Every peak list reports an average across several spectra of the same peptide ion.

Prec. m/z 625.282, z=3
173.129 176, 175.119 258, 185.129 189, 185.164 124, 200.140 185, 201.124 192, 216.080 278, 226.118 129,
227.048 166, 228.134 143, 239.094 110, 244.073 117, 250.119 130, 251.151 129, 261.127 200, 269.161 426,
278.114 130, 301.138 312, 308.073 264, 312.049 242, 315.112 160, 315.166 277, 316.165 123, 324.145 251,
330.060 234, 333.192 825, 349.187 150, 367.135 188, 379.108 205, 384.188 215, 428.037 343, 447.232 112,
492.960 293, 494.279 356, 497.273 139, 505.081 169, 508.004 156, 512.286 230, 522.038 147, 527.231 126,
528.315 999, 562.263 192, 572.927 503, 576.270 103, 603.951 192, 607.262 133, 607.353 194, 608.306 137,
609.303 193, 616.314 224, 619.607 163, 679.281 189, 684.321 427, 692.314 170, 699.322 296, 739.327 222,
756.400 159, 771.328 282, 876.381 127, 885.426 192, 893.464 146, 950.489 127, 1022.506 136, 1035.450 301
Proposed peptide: C[+57.0215]M[+15.9949]AKPGAEQSVHNDWK (99%)
Chemical formula: C78H120N24O26S2 | Calculated mass: 1872.8247 Da | Intensity explained: 28% | Backbone bonds with an ion: 7 of 15
Fragment assignments: 333.19 is y2, 562.26 is y4, 699.32 is y5, 885.43 is y7, 684.32 is y12^2, 308.07 is b2, 379.11 is b3, 771.33 is b14^2, 316.17 is y2-NH3, 244.07 is b2-CH4SO, 315.11 is b3-CH4SO, 603.95 is prec-CH4SO^3, 619.61 is prec-NH3^3, 226.12 is internal PGA, 315.17 is internal QSV, 367.14 is internal HND

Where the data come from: The sample was sourced from Escherichia coli. Ions fragmented via HCD.